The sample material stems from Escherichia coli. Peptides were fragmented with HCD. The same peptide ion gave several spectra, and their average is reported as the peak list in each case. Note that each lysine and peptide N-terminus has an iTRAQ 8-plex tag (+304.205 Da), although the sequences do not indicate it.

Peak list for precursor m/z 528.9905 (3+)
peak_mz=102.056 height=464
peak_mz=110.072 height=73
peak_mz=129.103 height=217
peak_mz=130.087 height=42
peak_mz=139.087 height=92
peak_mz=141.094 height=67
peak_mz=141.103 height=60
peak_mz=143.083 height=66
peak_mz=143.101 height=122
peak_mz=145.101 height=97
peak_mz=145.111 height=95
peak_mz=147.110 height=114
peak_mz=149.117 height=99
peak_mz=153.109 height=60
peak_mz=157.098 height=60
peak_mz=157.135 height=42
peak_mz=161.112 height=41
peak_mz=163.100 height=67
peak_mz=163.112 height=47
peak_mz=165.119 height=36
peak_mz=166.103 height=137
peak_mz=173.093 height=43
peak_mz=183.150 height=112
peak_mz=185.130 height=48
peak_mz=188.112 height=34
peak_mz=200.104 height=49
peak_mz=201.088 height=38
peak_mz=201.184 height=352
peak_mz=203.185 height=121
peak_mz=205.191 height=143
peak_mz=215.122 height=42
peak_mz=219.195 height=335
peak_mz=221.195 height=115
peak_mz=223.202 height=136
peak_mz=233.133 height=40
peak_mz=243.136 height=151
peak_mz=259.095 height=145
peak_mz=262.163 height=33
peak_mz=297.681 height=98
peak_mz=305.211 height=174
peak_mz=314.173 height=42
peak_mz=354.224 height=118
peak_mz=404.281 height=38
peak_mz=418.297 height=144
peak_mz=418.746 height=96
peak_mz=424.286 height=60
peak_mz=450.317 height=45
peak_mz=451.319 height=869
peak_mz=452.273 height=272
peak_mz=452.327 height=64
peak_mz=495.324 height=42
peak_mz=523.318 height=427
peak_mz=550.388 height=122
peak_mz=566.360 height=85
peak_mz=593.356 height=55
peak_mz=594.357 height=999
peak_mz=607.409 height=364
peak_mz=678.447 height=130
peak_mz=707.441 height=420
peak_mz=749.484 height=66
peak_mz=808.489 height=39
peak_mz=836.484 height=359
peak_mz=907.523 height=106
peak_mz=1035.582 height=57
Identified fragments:
y1	451.32
y2	550.39
y3	607.41
y4	678.45
y5	749.48
b2	523.32
b3	594.36
b4	707.44
b5	836.48
b6	907.52
b8	1035.58
a1	424.29
a2	495.32
a3	566.36
a5	808.49
internal GV-CO	129.10
internal AA	143.08
internal GV	157.10
internal AL-CO	157.14
internal EA-CO	173.09
internal AL	185.13
internal AAG	200.10
internal EA	201.09
internal LE	243.14
internal ALE	314.17
imm E	102.06
tag ion	305.21
y1 M+1	452.33
Proposed peptide: FAALEAAGVK
P(correct): 0.99
Formula: C59[13C]14H121N17[15N]2O19 | Monoisotopic mass: 1583.9497 Da | Residues whose order the peaks leave open: F1-A2